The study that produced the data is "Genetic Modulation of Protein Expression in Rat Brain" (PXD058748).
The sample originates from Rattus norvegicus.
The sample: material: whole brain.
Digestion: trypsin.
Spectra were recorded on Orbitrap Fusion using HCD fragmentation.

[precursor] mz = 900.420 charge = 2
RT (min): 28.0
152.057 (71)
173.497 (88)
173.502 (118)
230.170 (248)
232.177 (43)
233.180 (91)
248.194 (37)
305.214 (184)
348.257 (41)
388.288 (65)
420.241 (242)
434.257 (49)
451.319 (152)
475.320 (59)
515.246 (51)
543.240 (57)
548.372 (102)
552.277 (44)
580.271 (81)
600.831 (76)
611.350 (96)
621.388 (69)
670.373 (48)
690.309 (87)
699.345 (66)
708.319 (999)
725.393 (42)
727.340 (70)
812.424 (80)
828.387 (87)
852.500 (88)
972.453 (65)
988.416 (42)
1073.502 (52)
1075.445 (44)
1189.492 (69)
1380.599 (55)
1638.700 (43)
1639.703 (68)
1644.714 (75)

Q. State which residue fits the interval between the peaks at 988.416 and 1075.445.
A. The difference is 87.029, which corresponds to serine (S), residue mass 87.032.

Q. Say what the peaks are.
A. whole tag 305.21, b_1+ 420.24, y_1+ 451.32, a_2+ 552.28, b_2+ 580.27, y_2+ 611.35, a_3+ 699.35, y_3+ 725.39, b_3+ 727.34, y_4+ 812.42, b_4+ 828.39, y_5+ 972.45, b_5+ 988.42, y_6+ 1073.50, b_6+ 1075.45, b_7+ 1189.49, y_8+ 1380.60

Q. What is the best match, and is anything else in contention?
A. [+304.2071]-DC[+57.0215]FTC[+57.0215]SNC[+57.0215]K[+304.2071], probability 99%

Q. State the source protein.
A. Four and a half LIM domains protein 1 (Fhl1, Q9WUH4), residues 125 to 133.

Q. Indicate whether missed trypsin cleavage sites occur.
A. No site was missed.

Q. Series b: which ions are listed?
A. b1, b2, b3, b4, b5, b6 and b7.

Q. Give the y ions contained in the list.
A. y1, y2, y3, y4, y5, y6 and y8.